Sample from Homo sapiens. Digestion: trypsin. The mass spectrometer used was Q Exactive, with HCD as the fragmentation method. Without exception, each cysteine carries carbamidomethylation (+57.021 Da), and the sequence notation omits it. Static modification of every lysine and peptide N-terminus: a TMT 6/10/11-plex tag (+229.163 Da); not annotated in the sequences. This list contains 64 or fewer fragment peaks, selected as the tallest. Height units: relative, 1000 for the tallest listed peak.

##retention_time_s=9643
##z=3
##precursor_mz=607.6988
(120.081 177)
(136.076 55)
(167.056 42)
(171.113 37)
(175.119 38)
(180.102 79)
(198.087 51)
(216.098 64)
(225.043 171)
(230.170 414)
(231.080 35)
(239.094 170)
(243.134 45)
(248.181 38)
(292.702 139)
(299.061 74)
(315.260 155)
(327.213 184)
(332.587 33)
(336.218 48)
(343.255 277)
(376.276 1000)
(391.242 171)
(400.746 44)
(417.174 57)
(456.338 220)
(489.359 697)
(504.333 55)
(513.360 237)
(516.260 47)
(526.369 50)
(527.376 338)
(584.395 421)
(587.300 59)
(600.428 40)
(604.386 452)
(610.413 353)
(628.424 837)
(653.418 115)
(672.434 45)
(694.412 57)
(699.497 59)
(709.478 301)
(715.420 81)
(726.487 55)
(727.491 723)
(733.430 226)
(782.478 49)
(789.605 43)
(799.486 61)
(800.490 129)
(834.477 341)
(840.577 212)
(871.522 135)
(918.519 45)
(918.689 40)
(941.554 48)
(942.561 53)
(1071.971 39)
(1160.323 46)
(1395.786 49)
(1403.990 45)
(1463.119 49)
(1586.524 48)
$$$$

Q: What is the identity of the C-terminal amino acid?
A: That is lysine (K).

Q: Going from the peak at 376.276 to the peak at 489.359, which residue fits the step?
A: Observed difference: 113.083. Matching residue: leucine or isoleucine (L/I). Residue mass: 113.084.

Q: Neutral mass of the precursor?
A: (m/z − 1.00728) × 3 = 1820.075 Da.

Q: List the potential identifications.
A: IIATVLM[Oxidation]TEDIK
Probability: 0.99

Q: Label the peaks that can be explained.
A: cleaved tag = 230.170 | a1 = 315.260 | b1 = 343.255 | y1 = 376.276 | b2 = 456.338 | y2 = 489.359 | b3 = 527.376 | a4 = 600.428 | y3 = 604.386 | b4-H2O = 610.413 | b4 = 628.424 | a5 = 699.497 | b5-H2O = 709.478 | y4-H2O = 715.420 | b5 = 727.491 | y4 = 733.430 | y5 = 834.477 | b6 = 840.577